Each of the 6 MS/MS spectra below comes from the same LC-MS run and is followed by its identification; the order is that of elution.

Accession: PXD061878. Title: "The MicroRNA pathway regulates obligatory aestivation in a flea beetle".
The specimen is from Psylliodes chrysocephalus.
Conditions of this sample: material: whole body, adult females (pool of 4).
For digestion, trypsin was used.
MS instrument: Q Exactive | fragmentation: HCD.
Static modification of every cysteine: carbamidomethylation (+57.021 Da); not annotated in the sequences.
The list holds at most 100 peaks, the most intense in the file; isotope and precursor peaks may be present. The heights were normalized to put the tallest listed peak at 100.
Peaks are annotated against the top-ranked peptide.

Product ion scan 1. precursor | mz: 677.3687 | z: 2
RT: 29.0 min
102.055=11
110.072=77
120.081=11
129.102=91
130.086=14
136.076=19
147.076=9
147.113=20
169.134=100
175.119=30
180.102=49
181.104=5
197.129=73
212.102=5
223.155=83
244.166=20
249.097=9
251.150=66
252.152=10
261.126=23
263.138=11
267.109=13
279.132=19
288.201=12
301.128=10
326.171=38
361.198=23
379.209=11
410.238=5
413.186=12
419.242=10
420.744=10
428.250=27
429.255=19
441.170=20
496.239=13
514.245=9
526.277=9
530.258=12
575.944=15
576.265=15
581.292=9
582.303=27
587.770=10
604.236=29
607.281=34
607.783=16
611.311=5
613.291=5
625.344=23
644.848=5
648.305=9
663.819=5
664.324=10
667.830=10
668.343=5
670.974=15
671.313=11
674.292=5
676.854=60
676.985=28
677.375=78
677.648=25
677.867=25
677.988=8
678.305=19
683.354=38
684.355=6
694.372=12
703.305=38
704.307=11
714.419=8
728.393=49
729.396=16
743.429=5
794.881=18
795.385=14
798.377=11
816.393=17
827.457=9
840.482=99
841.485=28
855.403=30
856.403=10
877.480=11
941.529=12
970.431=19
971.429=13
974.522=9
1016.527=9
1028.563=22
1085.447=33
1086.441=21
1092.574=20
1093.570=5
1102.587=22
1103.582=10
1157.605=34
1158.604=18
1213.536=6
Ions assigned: imm. E at 102.055 | y1-H2O+ at 129.102 | y1-NH3+ at 130.086 | y1+ at 147.113 | a2+ at 169.134 | b2+ at 197.129 | b3+ at 326.171 | y8++ at 420.744 | b5-H2O+ at 496.239 | b5+ at 514.245 | int. PPSEGL at 581.292 | y7+ at 743.429 | y8+ at 840.482 | y8+ isotope at 841.485 | y9+ at 941.529 | y10+ at 1028.563 | y11+ at 1157.605 | y11+ isotope at 1158.604
Peptide: PVESTPPSEGLIK
Certainty: secure
Order not shown by the fragments: P1-V2, P7-I12

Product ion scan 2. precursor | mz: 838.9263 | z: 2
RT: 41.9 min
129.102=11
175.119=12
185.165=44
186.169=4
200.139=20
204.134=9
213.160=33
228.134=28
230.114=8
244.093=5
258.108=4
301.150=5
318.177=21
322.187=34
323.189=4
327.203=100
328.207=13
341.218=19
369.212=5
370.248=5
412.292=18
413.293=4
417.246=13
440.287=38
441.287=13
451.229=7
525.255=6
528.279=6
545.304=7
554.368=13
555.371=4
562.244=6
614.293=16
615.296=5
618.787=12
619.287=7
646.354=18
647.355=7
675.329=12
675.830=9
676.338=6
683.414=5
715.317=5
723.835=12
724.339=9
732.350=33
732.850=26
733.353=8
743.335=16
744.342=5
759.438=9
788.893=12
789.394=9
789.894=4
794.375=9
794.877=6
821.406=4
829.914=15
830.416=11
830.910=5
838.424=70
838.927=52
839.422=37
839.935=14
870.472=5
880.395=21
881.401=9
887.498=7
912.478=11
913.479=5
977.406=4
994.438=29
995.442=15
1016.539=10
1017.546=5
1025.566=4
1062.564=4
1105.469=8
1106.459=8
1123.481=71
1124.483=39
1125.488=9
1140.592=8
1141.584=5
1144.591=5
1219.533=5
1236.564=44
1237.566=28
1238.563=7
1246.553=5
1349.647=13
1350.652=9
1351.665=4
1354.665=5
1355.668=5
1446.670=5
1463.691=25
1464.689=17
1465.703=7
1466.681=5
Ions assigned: y1+ at 175.119 | a2+ at 185.165 | a2+ isotope at 186.169 | int. IN-CO at 200.139 | b2+ at 213.160 | int. IN at 228.134 | int. EN at 244.093 | y2+ at 322.187 | y2+ isotope at 323.189 | b3+ at 327.203 | b3+ isotope at 328.207 | int. INL at 341.218 | a4+ at 412.292 | a4+ isotope at 413.293 | b4+ at 440.287 | b4+ isotope at 441.287 | y3+ at 451.229 | y8++ at 562.244 | y4+ at 614.293 | y4+ isotope at 615.296 | y9++ at 618.787 | y9++ isotope at 619.287 | y10++ at 675.329 | y10++ isotope at 675.830 | y10++ 2nd isotope at 676.338 | y11-NH3++ at 723.835 | y11-NH3++ isotope at 724.339 | y11++ at 732.350 | y11++ isotope at 732.850 | y11++ 2nd isotope at 733.353 | y5+ at 743.335 | y5+ isotope at 744.342 | y12++ at 788.893 | y12++ isotope at 789.394 | y12++ 2nd isotope at 789.894 | precursor-NH3++ at 829.914 | precursor-NH3++ isotope at 830.416 | precursor-NH3++ 2nd isotope at 830.910 | precursor++ at 838.424 | precursor++ isotope at 838.927 | precursor++ 2nd isotope at 839.422 | y6+ at 880.395 | y6+ isotope at 881.401 | y7-NH3+ at 977.406 | y7+ at 994.438 | y7+ isotope at 995.442 | b9+ at 1062.564 | y8-H2O+ at 1105.469 | y8-NH3+ at 1106.459 | y8+ at 1123.481 | y8+ isotope at 1124.483 | y8+ 2nd isotope at 1125.488 | y9-NH3+ at 1219.533 | y9+ at 1236.564 | y9+ isotope at 1237.566 | y9+ 2nd isotope at 1238.563 | y10+ at 1349.647 | y10+ isotope at 1350.652 | y10+ 2nd isotope at 1351.665 | b11+ at 1354.665 | b11+ isotope at 1355.668 | y11-NH3+ at 1446.670 | y11+ at 1463.691 | y11+ isotope at 1464.689 | y11+ 2nd isotope at 1465.703
Peptide: VINLIENHEYEFR via the M+1 peak
Certainty: secure
Order not shown by the fragments: none

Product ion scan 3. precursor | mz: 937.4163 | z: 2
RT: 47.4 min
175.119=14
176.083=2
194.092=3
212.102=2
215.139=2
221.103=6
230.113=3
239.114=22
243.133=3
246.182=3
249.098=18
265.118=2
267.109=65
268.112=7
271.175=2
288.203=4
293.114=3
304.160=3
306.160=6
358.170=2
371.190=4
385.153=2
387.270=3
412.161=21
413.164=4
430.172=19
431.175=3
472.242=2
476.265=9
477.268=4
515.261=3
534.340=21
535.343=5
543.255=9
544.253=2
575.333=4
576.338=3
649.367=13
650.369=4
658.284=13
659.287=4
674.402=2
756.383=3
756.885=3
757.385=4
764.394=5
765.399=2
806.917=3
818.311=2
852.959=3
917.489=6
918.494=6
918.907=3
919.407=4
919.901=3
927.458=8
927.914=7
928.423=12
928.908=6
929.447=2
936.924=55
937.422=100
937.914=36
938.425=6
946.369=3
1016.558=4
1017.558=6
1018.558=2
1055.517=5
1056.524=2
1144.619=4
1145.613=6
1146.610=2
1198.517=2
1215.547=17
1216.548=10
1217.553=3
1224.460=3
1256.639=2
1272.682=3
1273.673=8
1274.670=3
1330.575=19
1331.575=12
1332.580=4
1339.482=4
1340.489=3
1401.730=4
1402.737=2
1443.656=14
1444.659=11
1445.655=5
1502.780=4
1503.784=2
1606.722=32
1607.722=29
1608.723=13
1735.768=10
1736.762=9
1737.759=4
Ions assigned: y1+ at 175.119 | a2+ at 239.114 | b2-H2O+ at 249.098 | int. EY-CO at 265.118 | b2+ at 267.109 | b2+ isotope at 268.112 | y2-NH3+ at 271.175 | y2+ at 288.203 | int. EY at 293.114 | y3+ at 387.270 | b3-H2O+ at 412.161 | b3-H2O+ isotope at 413.164 | b3+ at 430.172 | b3+ isotope at 431.175 | a4+ at 515.261 | y4+ at 534.340 | y4+ isotope at 535.343 | b4+ at 543.255 | b4+ isotope at 544.253 | y5+ at 649.367 | y5+ isotope at 650.369 | b5+ at 658.284 | b5+ isotope at 659.287 | y6+ at 764.394 | y6+ isotope at 765.399 | b6+ at 818.311 | y7+ at 927.458 | precursor-H2O++ at 927.914 | precursor-H2O++ isotope at 928.423 | b7+ at 946.369 | y8+ at 1055.517 | y8+ isotope at 1056.524 | y9-NH3+ at 1198.517 | y9+ at 1215.547 | y9+ isotope at 1216.548 | y9+ 2nd isotope at 1217.553 | b9+ at 1224.460 | y10+ at 1330.575 | y10+ isotope at 1331.575 | y10+ 2nd isotope at 1332.580 | b10+ at 1339.482 | b10+ isotope at 1340.489 | y11+ at 1443.656 | y11+ isotope at 1444.659 | y11+ 2nd isotope at 1445.655 | y12+ at 1606.722 | y12+ isotope at 1607.722 | y12+ 2nd isotope at 1608.723 | y13+ at 1735.768 | y13+ isotope at 1736.762 | y13+ 2nd isotope at 1737.759
Peptide: HEYLDCQYDDFVIR via the M+1 peak
Certainty: secure
Order not shown by the fragments: none

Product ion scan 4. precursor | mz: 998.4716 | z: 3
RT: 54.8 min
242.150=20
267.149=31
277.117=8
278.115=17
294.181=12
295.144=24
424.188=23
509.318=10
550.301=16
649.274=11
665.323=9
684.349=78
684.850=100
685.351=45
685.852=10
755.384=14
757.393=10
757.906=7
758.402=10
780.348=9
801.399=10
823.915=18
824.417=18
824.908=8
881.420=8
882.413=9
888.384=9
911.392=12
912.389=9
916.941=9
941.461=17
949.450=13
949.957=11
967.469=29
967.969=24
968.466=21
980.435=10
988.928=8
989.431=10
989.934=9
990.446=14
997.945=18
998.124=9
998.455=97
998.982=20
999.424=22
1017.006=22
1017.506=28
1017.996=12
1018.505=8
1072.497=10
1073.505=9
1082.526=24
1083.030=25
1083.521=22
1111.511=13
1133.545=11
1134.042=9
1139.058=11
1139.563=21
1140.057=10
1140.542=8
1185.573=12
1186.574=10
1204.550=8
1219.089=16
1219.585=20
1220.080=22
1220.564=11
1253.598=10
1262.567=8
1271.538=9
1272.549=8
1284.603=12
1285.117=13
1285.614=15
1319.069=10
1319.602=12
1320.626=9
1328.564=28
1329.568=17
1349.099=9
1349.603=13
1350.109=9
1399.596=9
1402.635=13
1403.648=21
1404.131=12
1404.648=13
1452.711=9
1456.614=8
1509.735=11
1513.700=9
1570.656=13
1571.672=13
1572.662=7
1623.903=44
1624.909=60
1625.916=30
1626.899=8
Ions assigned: a2+ at 267.149 | b2+ at 295.144 | b3+ at 424.188 | y15++ at 755.384 | y16++ at 823.915 | y16++ isotope at 824.417 | y17++ at 881.420 | y18++ at 916.941 | y19++ at 967.469 | y19++ isotope at 967.969 | y19++ 2nd isotope at 968.466 | y20++ at 1017.006 | y20++ isotope at 1017.506 | y21++ at 1082.526 | y21++ isotope at 1083.030 | y22++ at 1139.058 | y22++ isotope at 1139.563 | y22++ 2nd isotope at 1140.057 | y11+ at 1185.573 | y11+ isotope at 1186.574 | y23++ at 1219.089 | y23++ isotope at 1219.585 | y23++ 2nd isotope at 1220.080 | y24++ at 1284.603 | y25++ at 1349.099 | y25++ isotope at 1349.603 | y25++ 2nd isotope at 1350.109 | y14+ at 1452.711 | y15+ at 1509.735
Peptide: FFEMCLMVTADHGPAVSGAHNTIVCAR via the M+2 peak
Certainty: probable
Order not shown by the fragments: P14-V16, S17-R27

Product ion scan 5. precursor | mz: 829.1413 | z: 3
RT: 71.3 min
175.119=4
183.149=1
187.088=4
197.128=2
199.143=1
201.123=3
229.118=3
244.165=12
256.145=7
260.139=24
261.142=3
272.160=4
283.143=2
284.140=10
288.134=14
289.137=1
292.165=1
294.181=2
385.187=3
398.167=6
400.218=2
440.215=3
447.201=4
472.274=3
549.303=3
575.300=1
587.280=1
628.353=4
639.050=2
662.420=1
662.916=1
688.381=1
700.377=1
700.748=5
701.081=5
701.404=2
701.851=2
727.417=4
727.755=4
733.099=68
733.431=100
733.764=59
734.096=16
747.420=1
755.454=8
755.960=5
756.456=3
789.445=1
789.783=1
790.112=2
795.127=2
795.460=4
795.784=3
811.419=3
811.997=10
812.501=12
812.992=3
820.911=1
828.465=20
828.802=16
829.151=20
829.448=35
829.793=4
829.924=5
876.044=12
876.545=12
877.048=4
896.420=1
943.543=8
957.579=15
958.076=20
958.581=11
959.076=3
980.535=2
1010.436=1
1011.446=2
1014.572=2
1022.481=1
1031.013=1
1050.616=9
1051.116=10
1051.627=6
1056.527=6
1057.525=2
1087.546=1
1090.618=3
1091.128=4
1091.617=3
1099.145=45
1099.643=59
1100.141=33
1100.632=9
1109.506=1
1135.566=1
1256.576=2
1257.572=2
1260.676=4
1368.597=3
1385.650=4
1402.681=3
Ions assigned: y1+ at 175.119 | a2+ at 260.139 | a2+ isotope at 261.142 | b2+ at 288.134 | b2+ isotope at 289.137 | b3+ at 385.187 | int. PWY at 447.201 | int. PWYK at 575.300 | y11++ at 662.420 | y11++ isotope at 662.916 | int. PWYKL at 688.381 | y16+++ at 700.748 | y16+++ isotope at 701.081 | y17+++ at 733.099 | y17+++ isotope at 733.431 | y17+++ 2nd isotope at 733.764 | y17+++ 3rd isotope at 734.096 | y12++ at 755.454 | y12++ isotope at 755.960 | y12++ 2nd isotope at 756.456 | y18+++ at 795.127 | y18+++ isotope at 795.460 | y13++ at 811.997 | y7+ at 812.501 | precursor+++ at 828.802 | y14++ at 876.044 | y14++ isotope at 876.545 | y14++ 2nd isotope at 877.048 | y15++ at 957.579 | y15++ isotope at 958.076 | y15++ 2nd isotope at 958.581 | y15++ 3rd isotope at 959.076 | y16++ at 1050.616 | y16++ isotope at 1051.116 | y17++ at 1099.145 | y17++ isotope at 1099.643 | y17++ 2nd isotope at 1100.141
Peptide: TWPWYKLWQKVRPLLNVTR via the M+1 peak
Certainty: secure
Order not shown by the fragments: Q9-R12, P13-T18

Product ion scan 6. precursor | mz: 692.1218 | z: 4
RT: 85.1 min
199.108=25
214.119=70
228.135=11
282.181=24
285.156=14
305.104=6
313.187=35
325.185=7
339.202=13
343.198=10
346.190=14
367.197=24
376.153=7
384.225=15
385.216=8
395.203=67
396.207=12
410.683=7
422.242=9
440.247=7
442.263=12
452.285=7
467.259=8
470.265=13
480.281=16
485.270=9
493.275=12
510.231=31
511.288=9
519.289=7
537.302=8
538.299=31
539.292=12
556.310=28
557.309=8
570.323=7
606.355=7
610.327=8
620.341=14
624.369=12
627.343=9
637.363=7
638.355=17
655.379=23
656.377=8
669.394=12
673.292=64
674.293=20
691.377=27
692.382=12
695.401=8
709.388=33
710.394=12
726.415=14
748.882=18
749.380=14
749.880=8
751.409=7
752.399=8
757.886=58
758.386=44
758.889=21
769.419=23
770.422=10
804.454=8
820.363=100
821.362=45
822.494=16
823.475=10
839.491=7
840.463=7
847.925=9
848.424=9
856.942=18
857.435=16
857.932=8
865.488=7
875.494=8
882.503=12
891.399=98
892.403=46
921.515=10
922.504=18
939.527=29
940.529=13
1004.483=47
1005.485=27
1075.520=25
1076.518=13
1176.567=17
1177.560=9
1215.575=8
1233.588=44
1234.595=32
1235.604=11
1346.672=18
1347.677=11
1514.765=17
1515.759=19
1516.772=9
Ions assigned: int. PT at 199.108 | b2+ at 214.119 | int. NL at 228.135 | int. PAL at 282.181 | int. AVN at 285.156 | b3+ at 313.187 | int. PALG at 339.202 | int. VATA at 343.198 | b4-NH3+ at 367.197 | b4+ at 384.225 | y3+ at 395.203 | y3+ isotope at 396.207 | y6++ at 410.683 | int. PALGT at 440.247 | b5-H2O+ at 467.259 | int. PTPAL at 480.281 | b5+ at 485.270 | y4+ at 510.231 | int. PALGTA at 511.288 | int. PTPALG at 537.302 | b6-H2O+ at 538.299 | b6+ at 556.310 | b6+ isotope at 557.309 | b7-H2O+ at 637.363 | b7-NH3+ at 638.355 | b7+ at 655.379 | b7+ isotope at 656.377 | y5+ at 673.292 | y5+ isotope at 674.293 | y14-H2O++ at 748.882 | y14-H2O++ isotope at 749.380 | y14-H2O++ 2nd isotope at 749.880 | b8-H2O+ at 751.409 | b8-NH3+ at 752.399 | y14++ at 757.886 | y14++ isotope at 758.386 | y14++ 2nd isotope at 758.889 | b8+ at 769.419 | b8+ isotope at 770.422 | y6+ at 820.363 | y6+ isotope at 821.362 | y16-H2O++ at 847.925 | y16-H2O++ isotope at 848.424 | y16++ at 856.942 | b9+ at 882.503 | y7+ at 891.399 | y7+ isotope at 892.403 | b10-H2O+ at 921.515 | b10-NH3+ at 922.504 | b10+ at 939.527 | b10+ isotope at 940.529 | y8+ at 1004.483 | y8+ isotope at 1005.485 | y9+ at 1075.520 | y9+ isotope at 1076.518 | y10+ at 1176.567 | y11-H2O+ at 1215.575 | y11+ at 1233.588 | y11+ isotope at 1234.595 | y11+ 2nd isotope at 1235.604 | y12+ at 1346.672 | y12+ isotope at 1347.677 | y14+ at 1514.765 | y14+ isotope at 1515.759 | y14+ 2nd isotope at 1516.772
Peptide: NVVATAVNLGIPTPALGTALAFYDGYR via the M+1 peak
Certainty: secure
Order not shown by the fragments: N1-V2, P12-T13, P14-A15, G25-R27